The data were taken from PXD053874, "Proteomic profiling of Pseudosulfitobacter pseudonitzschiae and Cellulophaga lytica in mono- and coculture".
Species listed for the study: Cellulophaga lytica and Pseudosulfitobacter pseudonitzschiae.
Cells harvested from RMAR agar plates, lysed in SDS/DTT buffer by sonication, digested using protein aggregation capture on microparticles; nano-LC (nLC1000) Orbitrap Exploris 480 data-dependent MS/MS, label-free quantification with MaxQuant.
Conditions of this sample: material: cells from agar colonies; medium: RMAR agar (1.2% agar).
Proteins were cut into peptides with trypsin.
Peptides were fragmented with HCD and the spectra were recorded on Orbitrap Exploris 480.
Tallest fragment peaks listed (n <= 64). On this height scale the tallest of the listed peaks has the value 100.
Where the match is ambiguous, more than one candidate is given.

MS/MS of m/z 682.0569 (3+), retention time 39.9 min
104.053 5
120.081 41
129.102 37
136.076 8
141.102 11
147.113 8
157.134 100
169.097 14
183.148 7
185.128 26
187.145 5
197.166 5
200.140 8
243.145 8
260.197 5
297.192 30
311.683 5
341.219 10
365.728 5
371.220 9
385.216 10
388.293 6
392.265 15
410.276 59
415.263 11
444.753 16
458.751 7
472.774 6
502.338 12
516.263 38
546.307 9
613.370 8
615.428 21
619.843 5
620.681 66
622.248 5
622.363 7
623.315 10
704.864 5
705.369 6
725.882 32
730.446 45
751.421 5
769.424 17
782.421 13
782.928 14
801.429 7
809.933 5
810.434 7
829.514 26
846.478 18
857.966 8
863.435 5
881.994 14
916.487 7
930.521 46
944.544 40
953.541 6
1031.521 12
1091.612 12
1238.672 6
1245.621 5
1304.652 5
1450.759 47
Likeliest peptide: ALPAKLPDFFDVDINKLK
Posterior probability: 0.99
Modifications: none; Elemental formula: C97H154N22O26; Intensity explained: 76%; Bonds covered: 15 of 17; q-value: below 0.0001; Species: Cellulophaga lytica; Precursor neutral mass: 2043.149 Da
Interpreted peaks: 120.081 is imm(F), 129.102 is y1-H2O, 141.102 is int(PA-CO), 147.113 is y1, 157.134 is a2, 169.097 is int(PA), 185.128 is b2, 200.140 is int(AK), 243.145 is int(NK), 260.197 is y2, 297.192 is int(PAK), 365.728 is y6^2+, 388.293 is y3, 410.276 is int(LPAK), 415.263 is y7^2+, 472.774 is y8^2+, 502.338 is y4, 546.307 is y9^2+, 615.428 is y5, 619.843 is y10^2+, 620.681 is y16^3+, 622.248 is int(PDFFD), 725.882 is y12^2+, 730.446 is y6, 782.421 is y13^2+, 782.928 is y13^2+ M+1, 829.514 is y7, 846.478 is y14^2+, 881.994 is y15^2+, 930.521 is y16^2+, 944.544 is y8, 953.541 is b9, 1091.612 is y9, 1238.672 is y10, 1450.759 is y12